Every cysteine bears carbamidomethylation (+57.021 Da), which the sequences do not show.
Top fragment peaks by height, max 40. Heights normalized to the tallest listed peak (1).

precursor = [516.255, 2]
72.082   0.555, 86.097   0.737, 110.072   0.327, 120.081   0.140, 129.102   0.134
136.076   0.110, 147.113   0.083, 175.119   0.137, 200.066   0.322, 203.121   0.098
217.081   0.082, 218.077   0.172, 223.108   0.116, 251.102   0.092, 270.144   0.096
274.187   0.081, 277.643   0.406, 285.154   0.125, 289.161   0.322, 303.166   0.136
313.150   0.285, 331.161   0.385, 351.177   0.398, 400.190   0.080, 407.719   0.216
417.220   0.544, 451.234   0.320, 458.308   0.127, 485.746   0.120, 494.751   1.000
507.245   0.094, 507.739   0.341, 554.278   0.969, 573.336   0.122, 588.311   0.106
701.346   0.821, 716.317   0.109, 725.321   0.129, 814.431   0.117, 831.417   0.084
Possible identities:
- (+43.01)-SSLFHQGGR, 99%
PTMs: carbamylation on the N-terminus | Elemental formula: C43H66N16O14 | Calculated mass: 1030.4944 Da | Matched intensity: 68% | Protein match: Nucleoporin Nup43 (NUP43, Q8NFH3) | Location: 299-307 | Observed mass: 1030.495 Da
Peaks accounted for: 554.278: y5+, 701.346: y6+, 86.097: imm. L/I, 417.220: y4+, 277.643: y5++, 351.177: y6++, 331.161: b3+, 507.739: precursor-NH3++, 110.072: imm. H, 200.066: b2-H2O+, 289.161: y3+, 451.234: y8++, 313.150: b3-H2O+, 407.719: y7++, 218.077: b2+, 120.081: imm. F, 175.119: y1+, 303.166: a3+, 814.431: y7+, 507.245: precursor-H2O++, 400.190: y4-NH3+

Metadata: Taxon: Homo sapiens. Sample details: strain: U2OS; treatment: hydroxyurea; time: 24 h; extract: His10-SUMO-2 conjugate purification (denaturing). Cleaved with trypsin. Method used for fragmentation: HCD.